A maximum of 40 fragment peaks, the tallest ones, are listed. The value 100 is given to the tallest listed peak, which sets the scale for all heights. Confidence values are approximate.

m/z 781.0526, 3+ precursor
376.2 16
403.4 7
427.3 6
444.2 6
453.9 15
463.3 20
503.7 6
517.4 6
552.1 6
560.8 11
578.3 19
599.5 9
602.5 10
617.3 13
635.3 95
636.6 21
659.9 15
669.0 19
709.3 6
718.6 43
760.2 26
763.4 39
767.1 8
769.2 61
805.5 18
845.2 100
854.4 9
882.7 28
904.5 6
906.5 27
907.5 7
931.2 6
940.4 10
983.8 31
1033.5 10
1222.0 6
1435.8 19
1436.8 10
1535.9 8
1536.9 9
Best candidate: [+229.1629]-EENTSNESTDVTK[+42.0106]GDSK[+229.1629], probability 99%
Mods: a TMT 6/10/11-plex tag on the N-terminus, acetylation on K13 and a TMT 6/10/11-plex tag on K17; Calculated monoisotopic mass: 2340.1334 Da; Precursor mass error: +1.1 ppm; Share of listed intensity explained: 63%; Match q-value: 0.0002; From protein: Histone acetyltransferase p300 (EP300, Q09472); Taxon: Homo sapiens; Residues the ladder does not order: E1-N6, S8-D10
Peaks accounted for: [(635.3, "y4"), (769.2, "b12²⁺"), (718.6, "b11²⁺"), (983.8, "b16²⁺"), (882.7, "b14²⁺"), (906.5, "y6"), (463.3, "y2"), (578.3, "y3"), (669.0, "b10²⁺"), (805.5, "y5"), (376.2, "y1"), (659.9, "b10-H2O²⁺"), (453.9, "y6²⁺"), (617.3, "y4-H2O"), (560.8, "y8²⁺ or b8²⁺"), (940.4, "b15²⁺"), (1033.5, "b7"), (854.4, "b13²⁺"), (907.5, "y6+i"), (403.4, "y5²⁺"), (517.4, "b7²⁺"), (904.5, "b6"), (709.3, "b11-H2O²⁺")]

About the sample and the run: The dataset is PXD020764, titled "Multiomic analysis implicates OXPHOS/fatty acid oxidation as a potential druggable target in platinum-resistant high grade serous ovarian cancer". Source species: Homo sapiens. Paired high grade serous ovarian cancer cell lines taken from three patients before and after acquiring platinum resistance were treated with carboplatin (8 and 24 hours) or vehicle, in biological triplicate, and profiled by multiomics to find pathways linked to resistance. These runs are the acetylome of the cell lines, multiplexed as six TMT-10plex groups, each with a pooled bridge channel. Conditions of this sample: material: cells; health: high grade serous ovarian cancer; extract: acetyl-lysine peptide enrichment (acetylome); multiplexed conditions: cell line pairs (platinum-sensitive and resistant), carboplatin 8 h, 24 h or vehicle, plus bridge channel. Digestion protease: trypsin. These are CID spectra acquired on Orbitrap Fusion. Expect fragment mass errors of up to 0.5 m/z.